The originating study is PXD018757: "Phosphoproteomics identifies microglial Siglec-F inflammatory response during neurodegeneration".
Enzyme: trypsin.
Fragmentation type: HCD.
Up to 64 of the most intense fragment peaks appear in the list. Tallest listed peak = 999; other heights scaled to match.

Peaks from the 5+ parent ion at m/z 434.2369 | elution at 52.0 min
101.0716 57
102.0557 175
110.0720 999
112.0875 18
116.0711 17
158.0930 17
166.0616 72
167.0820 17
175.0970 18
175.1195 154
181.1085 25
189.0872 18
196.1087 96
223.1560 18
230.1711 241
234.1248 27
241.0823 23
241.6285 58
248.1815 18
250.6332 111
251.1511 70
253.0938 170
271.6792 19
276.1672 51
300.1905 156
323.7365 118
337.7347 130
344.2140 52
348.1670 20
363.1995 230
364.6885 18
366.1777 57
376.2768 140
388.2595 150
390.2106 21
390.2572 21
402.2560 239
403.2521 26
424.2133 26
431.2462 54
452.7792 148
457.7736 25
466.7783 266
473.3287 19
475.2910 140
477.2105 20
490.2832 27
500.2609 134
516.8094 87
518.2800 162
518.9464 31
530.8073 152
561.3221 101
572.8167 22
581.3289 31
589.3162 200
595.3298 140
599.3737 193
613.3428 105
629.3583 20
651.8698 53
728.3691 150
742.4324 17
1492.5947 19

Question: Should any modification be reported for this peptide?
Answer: Yep: a TMT 6/10/11-plex tag on the N-terminus and a TMT 6/10/11-plex tag on K2.

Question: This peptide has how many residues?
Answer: It contains 14 residues.

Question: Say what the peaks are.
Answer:
ion	m/z
y1 +R	175.12
y2 +T	276.17
y3 +S	363.20
y4 +H	500.26
y4^2	250.63
y5 +I	613.34
y6 +D	728.37
y6^2	364.69
b2^2 +(tmt)-SK(tmt)	337.73
b3^2 +E	402.26
b4^2 +E	466.78
b5^2 +Q	530.81
b6^2 +E	595.33
b7^2 +L	651.87
b9^3 +HD	518.95
y1-NH3	158.09
y4-H2O^2	241.63
y7-H2O^2	424.21
b4-H2O^2	457.77
internal ST	189.09
internal LH-CO	223.16
internal LH	251.15
internal HD	253.09
internal LHD	366.18
imm Q	101.07
imm E	102.06
imm H	110.07
imm R-NH3	112.09
cleaved tag	230.17

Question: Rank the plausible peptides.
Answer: (tmt)-SK(tmt)EEQELHDIHSTR
Est. probability: 99%
Alternative assignments: none in contention

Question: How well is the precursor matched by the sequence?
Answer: Calculated m/z: 434.2360; error: +2.1 ppm.

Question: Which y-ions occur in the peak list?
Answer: y1, y2, y3, y4, y5 and y6.

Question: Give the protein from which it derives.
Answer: Neuronal membrane glycoprotein M6-a (Gpm6a, P35802), residues 256 to 269.